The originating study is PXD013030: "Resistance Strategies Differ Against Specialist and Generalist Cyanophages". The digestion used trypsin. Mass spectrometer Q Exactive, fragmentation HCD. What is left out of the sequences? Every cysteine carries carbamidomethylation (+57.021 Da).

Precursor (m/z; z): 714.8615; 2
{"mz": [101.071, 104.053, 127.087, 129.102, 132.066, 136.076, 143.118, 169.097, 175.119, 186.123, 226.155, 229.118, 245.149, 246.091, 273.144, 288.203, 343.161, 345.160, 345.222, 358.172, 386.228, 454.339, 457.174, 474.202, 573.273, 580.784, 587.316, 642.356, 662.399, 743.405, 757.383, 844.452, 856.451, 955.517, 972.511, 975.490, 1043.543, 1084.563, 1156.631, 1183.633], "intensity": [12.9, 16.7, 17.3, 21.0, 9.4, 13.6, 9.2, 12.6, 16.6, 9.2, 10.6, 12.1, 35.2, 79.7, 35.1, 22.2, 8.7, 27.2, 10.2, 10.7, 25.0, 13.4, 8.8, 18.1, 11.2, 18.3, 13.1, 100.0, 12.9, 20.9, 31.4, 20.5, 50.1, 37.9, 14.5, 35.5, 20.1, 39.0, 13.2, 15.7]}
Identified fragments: y1 +R 175.12, y2 +I 288.20, y3 +G 345.22, y6 +PAE 642.36, y7 +D 757.38, y8 +V 856.45, y9 +V 955.52, y10 +E 1084.56, y11 +V 1183.63, b2 +MN 246.09, b3 +V 345.16, b4 +E 474.20, b5 +V 573.27, b4-NH3 457.17, int. PA 169.10, int. VE 229.12, int. NVE 343.16, immonium M 104.05
Possible sequences:
#1 MNVEVVDPAEGIR, 0.99
Modified residues: none; Molecular formula: C60H101N17O21S; Precursor error: +0.4 ppm; Intensity explained: 57%; Backbone bonds with an ion: 9 of 12; Observed mass: 1427.708 Da; Stretches of unproven order: M1-N2, P8-E10